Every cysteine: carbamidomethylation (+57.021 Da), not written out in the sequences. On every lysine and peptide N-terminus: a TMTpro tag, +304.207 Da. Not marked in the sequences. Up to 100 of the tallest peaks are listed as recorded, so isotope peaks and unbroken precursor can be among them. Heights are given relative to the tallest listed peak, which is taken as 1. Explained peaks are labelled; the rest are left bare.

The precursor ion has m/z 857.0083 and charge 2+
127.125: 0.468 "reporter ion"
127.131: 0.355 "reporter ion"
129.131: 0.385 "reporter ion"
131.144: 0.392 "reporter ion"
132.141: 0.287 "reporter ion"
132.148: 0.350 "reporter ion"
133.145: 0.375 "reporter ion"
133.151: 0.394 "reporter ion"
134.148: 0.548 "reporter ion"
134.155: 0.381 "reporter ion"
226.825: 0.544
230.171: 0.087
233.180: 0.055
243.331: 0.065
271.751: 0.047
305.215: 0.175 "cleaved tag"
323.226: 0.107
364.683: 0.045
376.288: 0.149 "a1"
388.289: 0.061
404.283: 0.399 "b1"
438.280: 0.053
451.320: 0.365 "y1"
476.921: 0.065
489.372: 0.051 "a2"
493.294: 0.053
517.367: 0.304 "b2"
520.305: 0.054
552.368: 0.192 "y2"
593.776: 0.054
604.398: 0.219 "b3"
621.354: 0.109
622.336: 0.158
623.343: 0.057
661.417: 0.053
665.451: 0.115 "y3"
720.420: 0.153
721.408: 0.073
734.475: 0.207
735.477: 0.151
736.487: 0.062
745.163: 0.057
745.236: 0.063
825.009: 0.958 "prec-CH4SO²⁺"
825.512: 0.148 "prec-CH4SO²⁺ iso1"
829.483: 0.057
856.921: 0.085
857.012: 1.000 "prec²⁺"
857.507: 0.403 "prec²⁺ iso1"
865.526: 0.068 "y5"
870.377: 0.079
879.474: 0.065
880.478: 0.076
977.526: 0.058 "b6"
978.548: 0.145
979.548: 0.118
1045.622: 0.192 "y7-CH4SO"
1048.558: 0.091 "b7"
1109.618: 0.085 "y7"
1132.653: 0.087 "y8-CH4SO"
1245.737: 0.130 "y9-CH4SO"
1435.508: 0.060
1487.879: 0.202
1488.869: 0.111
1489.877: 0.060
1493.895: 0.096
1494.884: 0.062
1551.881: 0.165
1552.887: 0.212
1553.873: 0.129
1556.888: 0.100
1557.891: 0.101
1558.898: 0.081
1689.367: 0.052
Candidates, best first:
  VISPM[+15.9949]EAITK - confident, 99%
Chemical formula: C64[13C]14H135N13[15N]4O22S
Backbone bonds with an ion: 8 of 9
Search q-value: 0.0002

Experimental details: The sample was obtained from Bdellovibrio bacteriovorus HD100. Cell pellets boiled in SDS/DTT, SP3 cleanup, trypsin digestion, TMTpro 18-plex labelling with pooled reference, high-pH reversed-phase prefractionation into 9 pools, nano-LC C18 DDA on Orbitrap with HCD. Conditions of this sample: strain: HD100 and K-12 MG1655; material: cell pellet; genotype: wild type; medium: Ca/HEPES buffer. Peptides were produced with trypsin as the protease. Spectra were acquired on Orbitrap Fusion Lumos.